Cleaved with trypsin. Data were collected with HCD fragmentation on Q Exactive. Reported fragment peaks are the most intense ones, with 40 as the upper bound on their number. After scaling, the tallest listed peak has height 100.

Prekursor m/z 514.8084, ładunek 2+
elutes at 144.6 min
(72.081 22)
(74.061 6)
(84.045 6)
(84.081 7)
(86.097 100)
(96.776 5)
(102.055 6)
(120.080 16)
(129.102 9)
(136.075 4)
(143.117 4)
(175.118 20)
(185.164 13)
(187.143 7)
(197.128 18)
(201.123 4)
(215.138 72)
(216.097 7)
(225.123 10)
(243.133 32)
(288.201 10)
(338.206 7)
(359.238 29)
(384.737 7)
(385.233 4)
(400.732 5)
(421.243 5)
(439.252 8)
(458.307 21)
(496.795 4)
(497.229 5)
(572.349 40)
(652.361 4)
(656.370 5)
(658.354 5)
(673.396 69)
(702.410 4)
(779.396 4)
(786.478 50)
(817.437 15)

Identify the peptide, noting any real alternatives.
ELLTNVALR (very strong, 99%)

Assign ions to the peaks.
86.097: Imm-L/I; 215.138: a_2; 673.396: y_6; 786.478: y_7; 572.349: y_5; 243.133: b_2; 359.238: y_3; 72.081: Imm-V; 458.307: y_4; 175.118: y_1; 288.201: y_2; 225.123: b_2-H2O; 439.252: b_4-H2O; 384.737: y_7-H2O^2; 338.206: b_3-H2O; 216.097: internal-TN; 74.061: Imm-T; 84.045: Imm-E-H2O; 102.055: a_1; 656.370: y_6-NH3; 385.233: y_7-NH3^2; 652.361: b_6-H2O

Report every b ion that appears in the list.
b2.

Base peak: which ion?
m/z 86.097 is identified as Imm-L/I, representing the immonium ion of leucine or isoleucine.